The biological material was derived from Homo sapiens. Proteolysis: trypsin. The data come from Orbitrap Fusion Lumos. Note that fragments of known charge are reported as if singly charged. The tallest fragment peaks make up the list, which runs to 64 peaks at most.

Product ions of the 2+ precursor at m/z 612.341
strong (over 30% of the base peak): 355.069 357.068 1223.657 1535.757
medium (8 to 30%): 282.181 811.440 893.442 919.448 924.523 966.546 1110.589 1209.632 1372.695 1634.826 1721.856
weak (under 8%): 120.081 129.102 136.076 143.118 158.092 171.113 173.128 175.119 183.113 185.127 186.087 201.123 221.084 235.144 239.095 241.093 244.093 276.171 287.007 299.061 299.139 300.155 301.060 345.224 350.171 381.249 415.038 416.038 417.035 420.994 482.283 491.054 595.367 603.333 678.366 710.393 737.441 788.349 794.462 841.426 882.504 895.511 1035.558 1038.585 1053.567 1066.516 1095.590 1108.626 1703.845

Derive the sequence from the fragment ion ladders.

Neutral mass 1222.667 Da (precursor m/z 612.341, 2+).

y-ion ladder, read starting at the C-terminus, from H2O plus a proton (19.018):
y1 175.119: +156.101 = R
y3 345.224: +170.105 = a gap consistent with A + V, or G + L/I
y4 482.283: +137.059 = H
y5 595.367: +113.084 = L/I
y6 710.393: +115.026 = D
y7 811.440: +101.047 = T
y8 924.523: +113.083 = L/I
y9 1053.567: +129.044 = E
y10 1110.589: +57.022 = G
MH+ - last y ion: 113.09 = L/I

b ions read from the N-terminal end; the starting point is a proton (1.007):
b2 171.113: +170.106 = a gap consistent with A + V, or G + L/I
b3 300.155: +129.042 = E

Together the steps give LGELTDLH{170.105}R, with each open stretch written as its mass. Leu and Ile weigh the same, so both are written L.

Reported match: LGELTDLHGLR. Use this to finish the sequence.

170.105 Da is GL, whose residues add up to 170.106.
The whole peptide comes to 1222.667 Da, against 1222.667 measured.

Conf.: firm, 99%
Ion assignments: 143.118 [a2]; 158.092 [y1-NH3]; 171.113 [b2]; 175.119 [y1]; 300.155 [b3]; 345.224 [y3]; 482.283 [y4]; 595.367 [y5]; 603.333 [p-H2O^2+]; 710.393 [y6]; 811.440 [y7]; 924.523 [y8]; 1035.558 [y9-H2O]; 1053.567 [y9]; 1110.589 [y10]